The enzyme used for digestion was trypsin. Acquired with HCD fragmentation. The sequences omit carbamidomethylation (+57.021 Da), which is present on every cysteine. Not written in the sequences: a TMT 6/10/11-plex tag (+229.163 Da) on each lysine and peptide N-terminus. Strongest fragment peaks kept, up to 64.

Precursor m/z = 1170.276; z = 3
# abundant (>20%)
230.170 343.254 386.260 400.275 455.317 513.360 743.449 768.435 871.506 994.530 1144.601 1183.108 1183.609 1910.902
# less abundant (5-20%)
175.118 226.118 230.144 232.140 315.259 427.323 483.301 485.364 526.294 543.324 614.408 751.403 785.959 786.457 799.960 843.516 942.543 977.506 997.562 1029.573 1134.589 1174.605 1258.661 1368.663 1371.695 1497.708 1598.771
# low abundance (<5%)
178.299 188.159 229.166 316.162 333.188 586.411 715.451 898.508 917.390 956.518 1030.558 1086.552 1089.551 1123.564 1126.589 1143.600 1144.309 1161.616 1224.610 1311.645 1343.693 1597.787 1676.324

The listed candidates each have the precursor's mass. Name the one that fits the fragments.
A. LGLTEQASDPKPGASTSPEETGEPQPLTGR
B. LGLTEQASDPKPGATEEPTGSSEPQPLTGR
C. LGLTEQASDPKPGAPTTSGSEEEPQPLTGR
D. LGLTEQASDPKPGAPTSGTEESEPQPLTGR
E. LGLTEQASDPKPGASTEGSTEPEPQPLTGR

LGLTEQASDPKPGASTEGSTEPEPQPLTGR, labeled E. For the b and y ions, the match counts are 20 for A, 18 for B, 18 for C, 18 for D and 25 for E.

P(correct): 0.99
What each peak is:
175.118,y1
226.118,int(PQ)
230.170,cleaved tag
232.140,y2
315.259,a1
316.162,y3-17
333.188,y3
343.254,b1
400.275,b2
427.323,int(PK-28)
455.317,int(PK)
485.364,a3
513.360,b3
526.294,y5-17
543.324,y5
586.411,a4
614.408,b4
715.451,a5
743.449,b5
751.403,y7-17
768.435,y7
799.960,b11^2
843.516,a6
871.506,b6
942.543,b7
977.506,y9-17
994.530,y9
1029.573,b8
1123.564,y10
1126.589,b9-18
1134.589,y20^2
1144.601,b9
1174.605,y21-17^2
1183.108,y21^2
1183.609,y21^2+i
1224.610,y11
1311.645,y12
1368.663,y13
1497.708,y14
1598.771,y15
1910.902,y19